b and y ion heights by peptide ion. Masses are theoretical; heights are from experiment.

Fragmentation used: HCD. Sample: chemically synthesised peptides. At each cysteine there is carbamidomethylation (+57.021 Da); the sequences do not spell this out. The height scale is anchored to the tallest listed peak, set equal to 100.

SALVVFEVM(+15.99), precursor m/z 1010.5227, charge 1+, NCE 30
159.076(6.0) (b2)
166.053(29.0) (y1)
265.122(58.0) (y2)
272.160(94.0) (b3)
371.229(100.0) (b4)
394.164(6.0) (y3)
470.297(40.0) (b5)
541.233(23.0) (y4)
617.366(17.0) (b6)
746.408(23.0) (b7)

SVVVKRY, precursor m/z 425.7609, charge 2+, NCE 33
182.081(7.0) (y1)
187.108(32.0) (b2)
283.176(3.0) (y4^2)
286.176(7.0) (b3)
332.711(23.0) (y5^2)
338.182(5.0) (y2)
382.245(6.0) (y6^2)
466.277(29.0) (y3)
565.346(61.0) (y4)
664.414(100.0) (y5)
763.482(2.0) (y6)

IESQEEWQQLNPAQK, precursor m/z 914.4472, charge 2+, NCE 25
147.113(9.0) (y1)
243.134(14.0) (b2)
275.171(7.0) (y2)
330.166(2.0) (b3)
346.208(5.0) (y3)
443.261(100.0) (y4)
458.225(6.0) (b4)
557.304(44.0) (y5)
587.267(12.0) (b5)
670.388(21.0) (y6)
716.310(13.0) (b6)
749.868(7.0) (y12^2)
793.384(23.0) (y13^2)
798.447(30.0) (y7)
857.905(10.0) (y14^2)
902.389(12.0) (b7)
926.505(26.0) (y8)
1030.448(11.0) (b8)
1112.585(39.0) (y9)
1158.506(13.0) (b9)
1241.627(27.0) (y10)
1271.590(17.0) (b10)
1370.670(19.0) (y11)
1385.633(22.0) (b11)
1498.729(3.0) (y12)
1553.723(3.0) (b13)
1585.760(10.0) (y13)
1681.782(1.0) (b14)

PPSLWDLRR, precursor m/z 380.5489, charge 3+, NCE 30
175.119(24.0) (y1)
222.656(72.0) (y3^2)
280.169(8.0) (y4^2)
282.145(2.0) (b3)
373.209(6.0) (y5^2)
395.229(3.0) (b4)
429.751(10.0) (y6^2)
444.304(9.0) (y3)
473.267(31.0) (y7^2)
521.793(100.0) (y8^2)
559.331(3.0) (y4)
696.335(8.0) (b6)
745.410(3.0) (y5)
945.526(2.0) (y7)

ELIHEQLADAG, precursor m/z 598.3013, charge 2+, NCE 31
147.076(82.0) (y2)
243.134(15.0) (b2)
262.103(28.0) (y3)
333.140(6.0) (y4)
375.693(15.0) (b6^2)
432.235(19.0) (b7^2)
446.225(3.0) (y5)
467.753(10.0) (b8^2)
493.277(18.0) (b4)
525.267(20.0) (b9^2)
560.785(11.0) (b10^2)
622.320(29.0) (b5)
750.378(96.0) (b6)
840.385(3.0) (y8)
863.462(69.0) (b7)
934.499(38.0) (b8)
953.469(3.0) (y9)
1049.526(100.0) (b9)

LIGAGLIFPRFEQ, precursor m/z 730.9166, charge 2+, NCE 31
147.076(5.0) (y1)
227.175(32.0) (b2)
284.197(42.0) (b3)
355.234(9.0) (b4)
412.255(42.0) (b5)
525.340(26.0) (b6)
579.289(4.0) (y4)
638.424(6.0) (b7)
676.341(63.0) (y5)
823.410(100.0) (y6)
936.494(87.0) (y7)
1049.578(18.0) (y8)
1106.599(54.0) (y9)
1177.636(13.0) (y10)
1234.658(90.0) (y11)
1314.757(3.0) (b12)
1347.742(2.0) (y12)